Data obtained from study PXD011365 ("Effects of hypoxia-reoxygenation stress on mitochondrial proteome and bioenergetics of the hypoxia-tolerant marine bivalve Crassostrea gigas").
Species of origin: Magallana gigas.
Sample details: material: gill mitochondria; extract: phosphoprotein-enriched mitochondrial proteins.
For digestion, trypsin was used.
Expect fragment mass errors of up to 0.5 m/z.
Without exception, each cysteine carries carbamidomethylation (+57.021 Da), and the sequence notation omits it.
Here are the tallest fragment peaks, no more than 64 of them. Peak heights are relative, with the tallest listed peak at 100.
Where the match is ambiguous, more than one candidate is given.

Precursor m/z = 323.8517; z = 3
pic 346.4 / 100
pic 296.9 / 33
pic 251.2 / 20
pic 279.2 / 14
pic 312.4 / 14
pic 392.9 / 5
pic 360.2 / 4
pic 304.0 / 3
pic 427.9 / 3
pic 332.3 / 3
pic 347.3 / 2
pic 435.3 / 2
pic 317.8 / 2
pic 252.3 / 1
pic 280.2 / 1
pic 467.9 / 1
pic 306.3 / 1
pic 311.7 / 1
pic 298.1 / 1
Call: DYVGFIKK
Confidence: firm
Modified residues: none; Elemental formula: C47H72N10O12; Matched intensity: 83%; Cleavages seen: 4 of 7; Neutral mass: 968.533 Da
Peaks accounted for:
| m/z | ion |
|---|---|
| 346.4 | y6 2+ |
| 296.9 | y5 2+ |
| 251.2 | a2 |
| 279.2 | b2 |
| 360.2 | b3-H2O |
| 427.9 | y7 2+ |
| 435.3 | b4 |